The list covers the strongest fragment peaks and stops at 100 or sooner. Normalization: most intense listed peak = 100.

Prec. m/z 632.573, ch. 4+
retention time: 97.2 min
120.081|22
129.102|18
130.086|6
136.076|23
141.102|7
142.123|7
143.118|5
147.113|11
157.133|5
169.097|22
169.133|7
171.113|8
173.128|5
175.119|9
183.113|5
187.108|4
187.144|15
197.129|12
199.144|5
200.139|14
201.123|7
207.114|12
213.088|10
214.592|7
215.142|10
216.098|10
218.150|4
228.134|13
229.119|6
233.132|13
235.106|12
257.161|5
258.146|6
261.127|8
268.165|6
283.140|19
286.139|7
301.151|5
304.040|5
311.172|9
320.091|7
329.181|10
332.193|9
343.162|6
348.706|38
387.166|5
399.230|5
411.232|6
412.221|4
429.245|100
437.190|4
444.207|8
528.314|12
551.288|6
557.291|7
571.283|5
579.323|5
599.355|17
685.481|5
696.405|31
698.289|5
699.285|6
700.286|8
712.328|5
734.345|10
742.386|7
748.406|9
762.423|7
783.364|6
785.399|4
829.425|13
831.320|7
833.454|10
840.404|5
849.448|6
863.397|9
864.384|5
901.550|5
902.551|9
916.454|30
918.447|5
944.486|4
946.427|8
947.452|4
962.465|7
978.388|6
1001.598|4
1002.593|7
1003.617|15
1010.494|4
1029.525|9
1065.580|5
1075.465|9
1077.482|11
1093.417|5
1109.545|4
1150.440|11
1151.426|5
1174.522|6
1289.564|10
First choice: ITNLDVEYALRDDPDTPAVPGQK (prob. 0.99)
Modified residues: none
Elemental formula: C110H175N29O39
Calculated monoisotopic mass: 2526.2602 Da
Backbone bonds with an ion: 11 of 22
Protein match: Nitrogen fixation protein NifU (HCBAA847_0472, A0AAI8MLA6)
Residues: 105-127
Taxon: Helicobacter cinaedi
Measured neutral mass: 2526.263 Da
Residues the ladder does not order: I1-T2, L4-D5, V6-E7, Y8-D15, G21-Q22
Annotated peaks: 147.113 is y1 | 332.193 is y3 | 429.245 is y4 | 528.314 is y5 | 599.355 is y6 | 696.405 is y7 | 348.706 is y7²⁺ | 399.230 is y8²⁺ | 215.142 is b2 | 329.181 is b3 | 557.291 is b5 | 785.399 is b7 | 129.102 is y1-H2O | 130.086 is y1-NH3 | 257.161 is y2-H2O | 258.146 is y2-NH3 | 411.232 is y4-H2O | 412.221 is y4-NH3 | 197.129 is b2-H2O | 311.172 is b3-H2O | 187.144 is a2 | 268.165 is internal PAV | 283.140 is internal PGQ | 343.162 is internal NLD | 444.207 is internal TNLD | 136.076 is immonium Y

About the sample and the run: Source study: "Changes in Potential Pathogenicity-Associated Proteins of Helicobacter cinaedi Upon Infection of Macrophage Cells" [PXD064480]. The sample is from Helicobacter cinaedi CCUG 18818 = ATCC BAA-847. Bacterial cells lysed in SDS/urea, reduced with DTT, alkylated with iodoacetamide, trypsin digested, StageTip desalted; nanoLC on 50 cm C18 column, Q Exactive HF-X DDA top-15 HCD; Mascot and X! Tandem search. Experimental condition: strain: ATCC BAA-847. The proteins were cleaved with trypsin.